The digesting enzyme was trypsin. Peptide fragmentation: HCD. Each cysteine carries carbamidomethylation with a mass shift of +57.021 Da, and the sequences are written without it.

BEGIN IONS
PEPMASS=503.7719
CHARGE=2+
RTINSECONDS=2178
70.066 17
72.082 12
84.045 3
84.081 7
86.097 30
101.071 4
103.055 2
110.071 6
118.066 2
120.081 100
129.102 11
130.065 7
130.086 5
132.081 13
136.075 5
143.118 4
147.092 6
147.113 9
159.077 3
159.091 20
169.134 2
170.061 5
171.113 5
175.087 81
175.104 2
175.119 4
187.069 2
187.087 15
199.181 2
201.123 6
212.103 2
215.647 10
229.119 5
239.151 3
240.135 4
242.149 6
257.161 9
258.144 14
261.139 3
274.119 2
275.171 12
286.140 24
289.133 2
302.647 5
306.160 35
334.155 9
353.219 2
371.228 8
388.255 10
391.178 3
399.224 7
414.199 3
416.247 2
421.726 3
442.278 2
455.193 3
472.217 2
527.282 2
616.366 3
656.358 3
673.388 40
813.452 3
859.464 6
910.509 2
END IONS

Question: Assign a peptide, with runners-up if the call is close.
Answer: FWGLDLQK
Confidence: firm

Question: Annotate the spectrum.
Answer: 84.05 [immonium Q-NH3] | 84.08 [immonium K-NH3] | 86.10 [immonium L/I] | 101.07 [immonium Q] | 120.08 [immonium F] | 129.10 [y1-H2O+] | 130.09 [y1-NH3+] | 143.12 [GL-CO internal] | 147.11 [y1+] | 159.09 [immonium W] | 171.11 [GL internal] | 201.12 [LD-CO internal] | 229.12 [LD internal] | 242.15 [LQ internal] | 257.16 [y2-H2O+] | 258.14 [y2-NH3+] | 275.17 [y2+] | 286.14 [GLD internal] | 306.16 [a2+] | 334.16 [b2+] | 371.23 [y3-NH3+] | 388.26 [y3+] | 391.18 [b3+] | 399.22 [GLDL internal] | 421.73 [y7-NH3++] | 472.22 [WGLD internal] | 616.37 [y5+] | 656.36 [y6-NH3+] | 673.39 [y6+] | 859.46 [y7+]

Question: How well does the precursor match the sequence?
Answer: The m/z should be 503.7715 in theory, so the error is +0.9 ppm.

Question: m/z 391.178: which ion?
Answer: The peak at m/z 391.178 belongs to b3+, i.e. the first 3 residues (FWG), charge 1+.

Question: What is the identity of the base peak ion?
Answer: The signal at m/z 120.081 is annotated immonium F: the immonium ion of phenylalanine.

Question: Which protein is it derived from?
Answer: T-complex protein 1 subunit alpha (EmuJ_000826700, A0A068YEM2), residues 489 to 496.